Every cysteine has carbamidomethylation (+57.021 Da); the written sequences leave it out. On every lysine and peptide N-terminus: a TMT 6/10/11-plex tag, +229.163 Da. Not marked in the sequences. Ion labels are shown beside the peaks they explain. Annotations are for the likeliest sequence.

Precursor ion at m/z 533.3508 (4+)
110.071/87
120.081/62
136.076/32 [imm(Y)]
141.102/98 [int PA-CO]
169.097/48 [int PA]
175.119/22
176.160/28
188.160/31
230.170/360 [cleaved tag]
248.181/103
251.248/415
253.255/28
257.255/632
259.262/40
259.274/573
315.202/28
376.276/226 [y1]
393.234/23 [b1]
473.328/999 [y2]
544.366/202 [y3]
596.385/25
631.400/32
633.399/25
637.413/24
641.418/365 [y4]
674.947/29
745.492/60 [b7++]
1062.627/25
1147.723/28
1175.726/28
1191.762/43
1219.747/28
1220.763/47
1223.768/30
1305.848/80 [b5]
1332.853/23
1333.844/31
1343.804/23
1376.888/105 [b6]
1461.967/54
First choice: YKKPTALPAPK
Certainty: confident
Modified residues: only the fixed ones
Theoretical neutral mass: 2129.3748 Da
Precursor error: -0.3 ppm
Explained intensity: 51%
Cleavages seen: 7 of 10
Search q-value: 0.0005
From protein: MOB kinase activator 3B (MGAL_10B064650, A0A8B6H304)
Location: 112-122
Neutral mass: 2129.374 Da
Order taken from the database: K2-T5

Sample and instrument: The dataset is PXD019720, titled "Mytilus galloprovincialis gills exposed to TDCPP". Sampled organism(s): Mytilus galloprovincialis. Sample details: run type: fraction series; material: gills; mixed conditions: control, solvent control (acetone) and TDCPP 10 µg/L at 7 and 28 days; extract: high pH reversed-phase peptide fraction; fraction: fraction 8. The digest was prepared with trypsin. Mass spectrometer used: LTQ Orbitrap Elite.